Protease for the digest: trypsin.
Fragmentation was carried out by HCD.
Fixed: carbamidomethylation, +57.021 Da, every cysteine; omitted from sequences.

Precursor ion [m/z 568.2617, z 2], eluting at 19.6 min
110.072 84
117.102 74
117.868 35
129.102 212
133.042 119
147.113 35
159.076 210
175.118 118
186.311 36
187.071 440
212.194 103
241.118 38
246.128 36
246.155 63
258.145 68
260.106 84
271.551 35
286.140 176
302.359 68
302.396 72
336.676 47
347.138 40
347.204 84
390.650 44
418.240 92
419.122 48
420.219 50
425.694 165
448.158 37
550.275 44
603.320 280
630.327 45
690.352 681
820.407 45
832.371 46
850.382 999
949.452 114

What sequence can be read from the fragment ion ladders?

The precursor sits at m/z 568.2617 with charge 2+, so the neutral mass is 1134.509 Da.

y ladder from the C-terminus, baseline water + proton = 19.018:
y1 175.118: +156.100 = R
y2 246.155: +71.037 = A
y3 347.204: +101.049 = T
y4 418.240: +71.036 = A
y6 603.320: +185.080 = a gap, perhaps A + N, or G + Q
y7 690.352: +87.032 = S
y8 850.382: +160.030 = C(+57.02)
y9 949.452: +99.070 = V
Final y -> MH+: 186.06 = a gap, perhaps W, or A + D, or E + G

The b ions, taken from the N-terminus, build up from a proton (1.007):
b ion 187.071: +186.064 = a gap, perhaps W, or A + D, or E + G
b ion 286.140: +99.069 = V

Partial sequence: [gap 186.064]VCS[gap 185.080]ATAR.

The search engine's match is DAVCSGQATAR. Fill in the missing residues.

Gap 186.064 -> DA (186.064)
Gap 185.080 -> GQ (185.080)
Peptide mass: 1134.509 Da (calculated).

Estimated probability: 99%
Annotated peaks: y8 850.38; y7 690.35; b2 187.07; y6 603.32; a2 159.08; b3 286.14; y8++ 425.69; Imm-C(cam) 133.04; y1 175.12; y9 949.45; y4 418.24; internal VC 260.11; y3 347.20; a3 258.15; y2 246.16; y7-H2O++ 336.68; y8-H2O 832.37; internal VCS 347.14